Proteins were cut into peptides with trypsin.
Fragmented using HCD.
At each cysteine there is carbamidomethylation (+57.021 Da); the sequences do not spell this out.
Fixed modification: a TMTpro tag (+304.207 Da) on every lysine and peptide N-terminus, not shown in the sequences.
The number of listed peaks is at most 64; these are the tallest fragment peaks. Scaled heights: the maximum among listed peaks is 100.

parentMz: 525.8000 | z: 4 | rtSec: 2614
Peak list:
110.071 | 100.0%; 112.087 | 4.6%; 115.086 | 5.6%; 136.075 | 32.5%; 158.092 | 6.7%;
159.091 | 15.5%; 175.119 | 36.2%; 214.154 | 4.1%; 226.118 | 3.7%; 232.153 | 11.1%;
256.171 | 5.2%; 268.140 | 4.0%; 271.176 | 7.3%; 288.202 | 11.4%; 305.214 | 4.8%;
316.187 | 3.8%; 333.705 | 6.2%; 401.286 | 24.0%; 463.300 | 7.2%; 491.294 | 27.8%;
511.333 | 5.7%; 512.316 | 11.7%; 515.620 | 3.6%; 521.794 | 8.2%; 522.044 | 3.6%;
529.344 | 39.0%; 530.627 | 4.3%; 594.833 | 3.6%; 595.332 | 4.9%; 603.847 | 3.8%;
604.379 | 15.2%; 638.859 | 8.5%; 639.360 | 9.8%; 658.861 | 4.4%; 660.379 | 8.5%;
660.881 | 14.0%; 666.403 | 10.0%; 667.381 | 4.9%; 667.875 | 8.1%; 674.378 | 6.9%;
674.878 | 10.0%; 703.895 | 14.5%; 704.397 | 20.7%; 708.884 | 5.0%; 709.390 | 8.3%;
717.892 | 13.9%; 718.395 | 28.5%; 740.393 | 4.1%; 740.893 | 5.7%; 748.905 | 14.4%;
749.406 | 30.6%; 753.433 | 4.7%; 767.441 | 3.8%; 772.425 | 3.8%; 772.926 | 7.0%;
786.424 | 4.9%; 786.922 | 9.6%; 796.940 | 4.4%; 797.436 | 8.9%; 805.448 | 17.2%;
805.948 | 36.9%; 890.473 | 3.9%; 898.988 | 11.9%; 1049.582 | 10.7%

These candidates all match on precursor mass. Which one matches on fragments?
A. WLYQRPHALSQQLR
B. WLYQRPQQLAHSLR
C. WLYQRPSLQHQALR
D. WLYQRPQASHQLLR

D, that is, WLYQRPQASHQLLR.

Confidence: very strong, 99%
Peaks accounted for:
175.119,y1
288.202,y2
401.286,y3
529.344,y4
666.403,y5
333.705,y5++
753.433,y6
1049.582,y9
667.381,y11++
748.905,y12++
805.448,y13++
491.294,b1
604.379,b2
767.441,b3
638.859,b7++
674.378,b8++
717.892,b9++
786.424,b10++
158.092,y1-NH3
271.176,y2-NH3
511.333,y4-H2O
512.316,y4-NH3
594.833,y10-NH3++
658.861,y11-NH3++
740.393,y12-NH3++
796.940,y13-NH3++
708.884,b9-H2O++
463.300,a1
226.118,int PQ
110.071,immonium H
112.087,immonium R-NH3
136.075,immonium Y
159.091,immonium W
305.214,whole tag
595.332,y10-NH3++ 13C
639.360,b7++ 13C
674.878,b8++ 13C
709.390,b9-H2O++ 13C
740.893,y12-NH3++ 13C